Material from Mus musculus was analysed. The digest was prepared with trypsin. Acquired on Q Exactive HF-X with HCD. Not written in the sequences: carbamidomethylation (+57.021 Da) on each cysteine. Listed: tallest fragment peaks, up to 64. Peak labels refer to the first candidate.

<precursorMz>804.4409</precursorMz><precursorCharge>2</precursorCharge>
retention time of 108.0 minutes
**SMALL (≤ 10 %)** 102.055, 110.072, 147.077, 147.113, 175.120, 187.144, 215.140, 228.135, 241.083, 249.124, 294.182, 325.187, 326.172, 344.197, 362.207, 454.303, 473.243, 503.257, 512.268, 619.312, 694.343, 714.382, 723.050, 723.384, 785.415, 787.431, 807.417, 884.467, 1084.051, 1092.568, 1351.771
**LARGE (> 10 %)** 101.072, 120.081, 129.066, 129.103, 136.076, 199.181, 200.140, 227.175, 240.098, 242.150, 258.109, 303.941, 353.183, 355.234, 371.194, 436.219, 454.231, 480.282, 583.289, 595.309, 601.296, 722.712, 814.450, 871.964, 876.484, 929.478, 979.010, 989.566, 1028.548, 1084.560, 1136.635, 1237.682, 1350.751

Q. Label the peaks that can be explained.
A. 876.48 (y8); 258.11 (b2); 989.57 (y9); 240.10 (b2-H2O); 480.28 (y4); 1136.64 (y10); 595.31 (y5); 454.23 (b4-H2O); 101.07 (Imm-Q); 1237.68 (y11); 353.18 (b3-H2O); 371.19 (b3); 120.08 (Imm-F); 129.10 (y1-H2O); 242.15 (int. QL); 601.30 (b5-H2O); 787.43 (y7-H2O); 215.14 (int. LT); 294.18 (y2); 326.17 (int. PLN(deam)); 147.11 (y1); 785.42 (b7-H2O); 241.08 (b2-NH3); 249.12 (int. TF); 344.20 (int. LTF-H2O); 362.21 (int. LTF); 619.31 (b5); 102.06 (a1); 187.14 (int. LT-CO); 714.38 (b6-H2O); 512.27 (int. PLN(deam)SV)

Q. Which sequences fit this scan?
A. EQLTFLAPLN(deam)SVFK - 99%